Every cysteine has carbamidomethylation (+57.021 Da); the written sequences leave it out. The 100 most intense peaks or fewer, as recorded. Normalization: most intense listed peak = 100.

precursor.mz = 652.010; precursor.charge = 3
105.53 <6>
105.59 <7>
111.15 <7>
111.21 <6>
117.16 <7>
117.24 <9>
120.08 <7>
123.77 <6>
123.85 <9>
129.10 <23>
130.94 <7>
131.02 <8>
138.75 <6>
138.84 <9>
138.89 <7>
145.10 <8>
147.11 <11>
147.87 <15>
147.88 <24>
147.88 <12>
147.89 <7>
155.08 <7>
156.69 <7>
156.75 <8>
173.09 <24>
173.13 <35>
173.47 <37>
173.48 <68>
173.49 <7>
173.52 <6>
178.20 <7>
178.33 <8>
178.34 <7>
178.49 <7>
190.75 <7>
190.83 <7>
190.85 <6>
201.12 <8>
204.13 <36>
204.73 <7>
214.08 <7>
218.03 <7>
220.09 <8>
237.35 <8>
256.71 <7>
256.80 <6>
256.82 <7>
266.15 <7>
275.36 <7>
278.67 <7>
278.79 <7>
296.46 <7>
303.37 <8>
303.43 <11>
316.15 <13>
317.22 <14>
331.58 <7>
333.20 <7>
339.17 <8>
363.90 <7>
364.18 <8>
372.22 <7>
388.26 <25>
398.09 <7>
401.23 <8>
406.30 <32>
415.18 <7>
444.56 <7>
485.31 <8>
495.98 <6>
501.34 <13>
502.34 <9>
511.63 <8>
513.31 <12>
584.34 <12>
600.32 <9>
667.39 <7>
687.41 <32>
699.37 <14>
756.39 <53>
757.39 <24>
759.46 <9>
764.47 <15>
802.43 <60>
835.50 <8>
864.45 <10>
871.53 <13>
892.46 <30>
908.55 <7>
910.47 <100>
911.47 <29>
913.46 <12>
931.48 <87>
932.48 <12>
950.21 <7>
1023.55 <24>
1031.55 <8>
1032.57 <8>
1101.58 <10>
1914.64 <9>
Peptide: KGDVLADGPGIEDGELALGK, probability 99%
Modified residues: none; Calculated monoisotopic mass: 1953.0055 Da; Taxon: Nitratidesulfovibrio vulgaris; Neutral mass: 1953.008 Da; Order not fixed by the main ion series: G2-L5, G14-E15
Annotation:
- 129.10: y(1)-H2O+
- 147.11: y(1)+
- 204.13: y(2)+
- 317.22: y(3)+
- 388.26: y(4)+
- 415.18: int GIED
- 485.31: a(5)+
- 501.34: y(5)+
- 502.34: y(5)+ iso1
- 513.31: b(5)+
- 584.34: b(6)+
- 687.41: y(7)+
- 699.37: b(7)+
- 756.39: b(8)+
- 757.39: b(8)+ iso1
- 802.43: y(8)+
- 892.46: b(10)-H2O+
- 910.47: b(10)+
- 911.47: b(10)+ iso1
- 913.46: y(19)++
- 931.48: y(9)+
- 932.48: y(9)+ iso1
- 1023.55: b(11)+
- 1101.58: y(11)+

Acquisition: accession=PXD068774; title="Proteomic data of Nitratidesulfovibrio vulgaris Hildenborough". The sample material stems from Nitratidesulfovibrio vulgaris str. Hildenborough. Experimental condition: strain: Hildenborough DSM 644; material: whole cell pellet; treatment: no sulfamethoxazole; dose: 0 µM; medium: hydrogen, acetate, sulfate; time: day 31, late stationary phase; extract: tryptic digest of crude extract. Protease for the digest: trypsin. Tandem mass spectra were obtained on Orbitrap Fusion by means of HCD fragmentation.